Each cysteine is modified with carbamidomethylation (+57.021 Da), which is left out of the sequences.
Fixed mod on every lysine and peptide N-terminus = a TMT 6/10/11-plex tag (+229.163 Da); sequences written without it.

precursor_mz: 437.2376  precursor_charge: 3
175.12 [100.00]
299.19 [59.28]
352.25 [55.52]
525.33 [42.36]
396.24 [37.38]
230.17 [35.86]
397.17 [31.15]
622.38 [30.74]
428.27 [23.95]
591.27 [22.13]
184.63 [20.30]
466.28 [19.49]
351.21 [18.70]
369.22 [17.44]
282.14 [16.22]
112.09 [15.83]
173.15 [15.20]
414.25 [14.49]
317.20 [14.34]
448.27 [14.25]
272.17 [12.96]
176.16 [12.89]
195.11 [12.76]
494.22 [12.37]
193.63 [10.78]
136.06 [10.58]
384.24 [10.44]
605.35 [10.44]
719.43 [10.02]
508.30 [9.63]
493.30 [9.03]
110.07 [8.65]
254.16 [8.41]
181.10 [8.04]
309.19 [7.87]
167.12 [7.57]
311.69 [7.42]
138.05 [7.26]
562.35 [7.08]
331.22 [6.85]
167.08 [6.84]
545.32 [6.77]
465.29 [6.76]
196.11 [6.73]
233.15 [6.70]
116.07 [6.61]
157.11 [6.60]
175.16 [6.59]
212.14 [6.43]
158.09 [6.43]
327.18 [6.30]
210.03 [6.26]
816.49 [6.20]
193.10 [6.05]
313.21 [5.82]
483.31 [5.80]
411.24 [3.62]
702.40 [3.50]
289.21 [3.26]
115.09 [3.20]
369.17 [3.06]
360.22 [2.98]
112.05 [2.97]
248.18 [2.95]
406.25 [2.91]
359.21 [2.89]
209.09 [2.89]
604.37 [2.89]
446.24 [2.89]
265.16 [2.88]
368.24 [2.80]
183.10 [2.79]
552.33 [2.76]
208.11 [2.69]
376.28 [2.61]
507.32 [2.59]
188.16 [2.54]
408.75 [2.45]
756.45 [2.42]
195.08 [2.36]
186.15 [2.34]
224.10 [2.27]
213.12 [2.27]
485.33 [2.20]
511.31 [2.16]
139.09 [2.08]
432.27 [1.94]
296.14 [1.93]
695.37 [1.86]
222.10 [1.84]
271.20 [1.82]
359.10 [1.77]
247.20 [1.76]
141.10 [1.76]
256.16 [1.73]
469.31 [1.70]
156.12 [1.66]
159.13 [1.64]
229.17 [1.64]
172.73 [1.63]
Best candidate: S[Phospho]PPPPPPRR (0.99)
Monoisotopic mass: 1308.6907 Da; Mass error: +0.2 ppm; Matched intensity: 49%; From protein: SRC kinase signaling inhibitor 1 (SRCIN1, Q9C0H9); Organism: Homo sapiens; Order not fixed by the main ion series: none
Labelled peaks:
- 112.09: Imm-R-NH3
- 157.11: y1-H2O
- 158.09: y1-NH3
- 175.12: y1
- 230.17: cleaved tag
- 311.69: y5²⁺
- 313.21: y2-H2O
- 331.22: y2
- 351.21: internal PPR
- 360.22: y6²⁺
- 369.17: a1
- 396.24: b2-H3PO4
- 397.17: b1
- 408.75: y7²⁺
- 411.24: y3-NH3
- 428.27: y3
- 448.27: internal PPPR
- 493.30: b3-H3PO4
- 494.22: b2
- 507.32: y4-H2O
- 508.30: y4-NH3
- 525.33: y4
- 545.32: internal PPPPR
- 591.27: b3
- 605.35: y5-NH3
- 622.38: y5
- 702.40: y6-NH3
- 719.43: y6
- 816.49: y7

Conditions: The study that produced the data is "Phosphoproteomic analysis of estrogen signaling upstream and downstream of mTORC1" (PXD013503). Derived from Homo sapiens. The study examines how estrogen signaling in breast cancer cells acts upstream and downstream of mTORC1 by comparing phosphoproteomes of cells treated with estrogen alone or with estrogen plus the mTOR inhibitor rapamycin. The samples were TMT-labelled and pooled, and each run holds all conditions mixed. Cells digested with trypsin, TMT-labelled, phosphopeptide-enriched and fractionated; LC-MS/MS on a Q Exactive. The sample: strain: MCF-7; material: cells; mixed conditions: estrogen; estrogen plus rapamycin. Analysis was carried out on Q Exactive.